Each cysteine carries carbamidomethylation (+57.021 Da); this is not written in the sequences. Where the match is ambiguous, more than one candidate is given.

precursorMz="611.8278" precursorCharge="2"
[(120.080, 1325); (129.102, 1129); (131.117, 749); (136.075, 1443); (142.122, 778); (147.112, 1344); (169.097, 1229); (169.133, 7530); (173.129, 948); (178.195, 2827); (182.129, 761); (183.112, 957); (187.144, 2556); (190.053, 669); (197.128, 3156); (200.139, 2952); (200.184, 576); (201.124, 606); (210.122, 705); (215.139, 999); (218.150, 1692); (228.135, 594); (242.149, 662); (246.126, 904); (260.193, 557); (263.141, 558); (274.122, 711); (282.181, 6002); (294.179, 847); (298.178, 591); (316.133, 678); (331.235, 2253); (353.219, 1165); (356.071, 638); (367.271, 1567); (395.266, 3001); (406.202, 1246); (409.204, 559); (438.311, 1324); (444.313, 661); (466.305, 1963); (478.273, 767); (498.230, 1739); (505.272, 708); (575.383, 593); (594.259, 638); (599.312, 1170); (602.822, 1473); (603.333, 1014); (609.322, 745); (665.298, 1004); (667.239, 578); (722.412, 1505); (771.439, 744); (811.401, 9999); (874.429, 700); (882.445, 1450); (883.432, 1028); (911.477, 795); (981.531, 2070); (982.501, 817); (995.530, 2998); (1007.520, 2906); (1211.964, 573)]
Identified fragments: {"y1 +K": 147.112, "y2 +A": 218.150, "y3 +L": 331.235, "y5 +YD": 609.322, "y6 +L": 722.412, "y7 +C": 882.445, "y8 +L": 995.530, "b2 +QV": 228.135, "y1-H2O": 129.102, "y2-NH3": 201.124, "b2-H2O": 210.122, "b7-H2O": 874.429, "a2": 200.139, "precursor-H2O^2": 602.822, "immonium Y": 136.075}
Top hit: QVLCLYDLAK, near certain
Precursor error: -1.4 ppm
Taxon: Homo sapiens

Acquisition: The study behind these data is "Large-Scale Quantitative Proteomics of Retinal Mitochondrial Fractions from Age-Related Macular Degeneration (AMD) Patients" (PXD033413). The sample analysed here came from Homo sapiens. Experimental condition: material: retinal pigment epithelium, organelle-enriched fraction; clinical group: no AMD (Minnesota Grading System stage 1). Cleaved with trypsin. MS/MS acquired on Orbitrap Fusion Lumos.